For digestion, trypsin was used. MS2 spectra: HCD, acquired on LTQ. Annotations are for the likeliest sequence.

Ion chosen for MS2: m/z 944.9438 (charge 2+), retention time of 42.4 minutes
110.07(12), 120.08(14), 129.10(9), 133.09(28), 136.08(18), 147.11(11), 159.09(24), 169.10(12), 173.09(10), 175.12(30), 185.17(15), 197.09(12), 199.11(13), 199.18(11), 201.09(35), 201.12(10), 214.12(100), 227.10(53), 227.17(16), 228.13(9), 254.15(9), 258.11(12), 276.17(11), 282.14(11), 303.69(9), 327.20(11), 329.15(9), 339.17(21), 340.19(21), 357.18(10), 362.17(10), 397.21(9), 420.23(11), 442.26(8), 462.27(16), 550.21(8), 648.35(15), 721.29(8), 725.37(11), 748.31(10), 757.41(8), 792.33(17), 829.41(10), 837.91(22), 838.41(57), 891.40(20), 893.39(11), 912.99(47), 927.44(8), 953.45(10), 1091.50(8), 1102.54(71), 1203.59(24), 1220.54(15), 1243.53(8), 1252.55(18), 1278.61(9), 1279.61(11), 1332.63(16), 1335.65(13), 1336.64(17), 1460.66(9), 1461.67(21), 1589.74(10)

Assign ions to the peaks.
1102.54 → y9
201.09 → b2
175.12 → y1
1203.59 → y10
159.09 → imm W
1461.67 → y12
339.17 → b4-H2O
462.27 → y4
1332.63 → y11
648.35 → y5
258.11 → internal GAE
282.14 → b3-H2O
276.17 → y2
1589.74 → y14
173.09 → a2
357.18 → b4
228.13 → internal AVG

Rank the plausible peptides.
EAVGAEETPNGWWSVTR
Reliability: very high, 99%
Other candidates: n/a

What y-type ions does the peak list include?
y1, y2, y4, y5, y9, y10, y11, y12 and y14.

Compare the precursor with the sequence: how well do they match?
The m/z should be 944.9448 in theory, so the error is -1.1 ppm.

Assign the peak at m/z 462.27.
The identity of the m/z 462.27 peak is y4: the last 4 residues (SVTR), charge 1+.

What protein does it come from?
DnaJ homolog subfamily C GRV2 (GRV2, F4IVL6), residues 256 to 272; number of other genes with the same peptide: 4.